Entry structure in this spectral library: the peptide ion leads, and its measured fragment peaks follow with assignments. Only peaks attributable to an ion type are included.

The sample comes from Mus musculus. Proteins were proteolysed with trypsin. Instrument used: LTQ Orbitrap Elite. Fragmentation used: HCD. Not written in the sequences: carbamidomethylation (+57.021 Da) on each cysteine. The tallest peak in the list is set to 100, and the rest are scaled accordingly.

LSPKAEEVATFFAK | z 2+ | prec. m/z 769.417
(120.08 27%) [Imm-F]
(129.10 100%) [y_1-H2O]
(130.09 12%) [y_1-NH3]
(147.11 22%) [y_1]
(173.13 16%) [a_2]
(201.12 22%) [b_2]
(218.15 14%) [y_2]
(365.22 13%) [y_3]
(620.83 22%) [y_11++]
(654.34 12%) [int PKAEEV]
(669.36 65%) [y_12++]
(712.87 14%) [y_13++]
(1112.56 41%) [y_10]
ID confidence: confident, 99%

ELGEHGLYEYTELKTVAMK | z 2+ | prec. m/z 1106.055
(129.10 53%) [y_1-H2O]
(147.11 32%) [y_1]
(278.15 34%) [y_2]
(349.19 71%) [y_3]
(400.25 23%) [int KTVA]
(448.26 36%) [y_4]
(538.26 29%) [a_5]
(548.25 43%) [b_5-H2O]
(549.31 44%) [y_5]
(566.26 50%) [b_5]
(605.27 32%) [b_6-H2O]
(623.28 43%) [b_6]
(677.40 28%) [y_6]
(708.37 24%) [a_7]
(718.35 37%) [b_7-H2O]
(736.36 56%) [b_7]
(790.48 22%) [y_7]
(873.42 37%) [b_15-H2O++]
(881.42 20%) [b_8-H2O]
(882.43 22%) [b_15++]
(882.94 28%) [b_15++ isotope]
(891.96 53%) [y_15++]
(899.43 33%) [b_8]
(1010.46 24%) [b_9-H2O]
(1028.47 47%) [b_9]
(1097.04 100%) [parent-H2O++]
(1183.64 27%) [y_10]
(1191.53 27%) [b_10]
(1312.68 37%) [y_11]
(1403.61 24%) [b_12-H2O]
(1421.62 35%) [b_12]
(1475.74 41%) [y_12]
(1516.70 22%) [b_13-H2O]
(1534.72 40%) [b_13]
(1645.84 54%) [y_14]
ID confidence: confident, 99%

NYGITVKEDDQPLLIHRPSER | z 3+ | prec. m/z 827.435
(136.08 20%) [Imm-Y]
(175.12 37%) [y_1]
(250.12 67%) [a_2]
(278.11 81%) [b_2]
(318.11 12%) [b_3-NH3]
(335.14 70%) [b_3]
(488.25 18%) [y_4]
(609.36 24%) [y_10++]
(664.88 27%) [y_11-NH3++]
(673.39 96%) [y_11++]
(730.91 52%) [y_12++]
(735.07 19%) [y_19+++]
(788.42 32%) [y_13++]
(852.94 57%) [y_14++]
(916.99 81%) [y_15++]
(966.53 47%) [y_16++]
(1017.05 100%) [y_17++]
(1102.10 52%) [y_19++]
ID confidence: confident, 99%

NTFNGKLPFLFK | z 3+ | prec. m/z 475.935
(120.08 36%) [Imm-F]
(129.10 35%) [y_1-H2O]
(130.09 10%) [y_1-NH3]
(147.11 22%) [y_1]
(186.12 10%) [int GK]
(188.10 23%) [a_2]
(216.10 15%) [b_2]
(217.13 7%) [int PF-CO]
(245.13 14%) [int PF]
(294.18 34%) [y_2]
(326.20 53%) [y_5++]
(358.21 17%) [int LPF]
(407.27 21%) [y_3]
(413.25 7%) [int NGKL]
(469.93 10%) [parent-H2O+++]
(470.26 13%) [parent-NH3+++]
(505.28 7%) [int PFLF]
(523.81 8%) [y_9-NH3++]
(532.32 42%) [y_9++]
(554.33 21%) [y_4]
(597.34 6%) [y_10-NH3++]
(605.85 29%) [y_10++]
(651.39 100%) [y_5]
(656.38 17%) [y_11++]
(764.47 26%) [y_6]
(949.59 11%) [y_8]
ID confidence: confident, 99%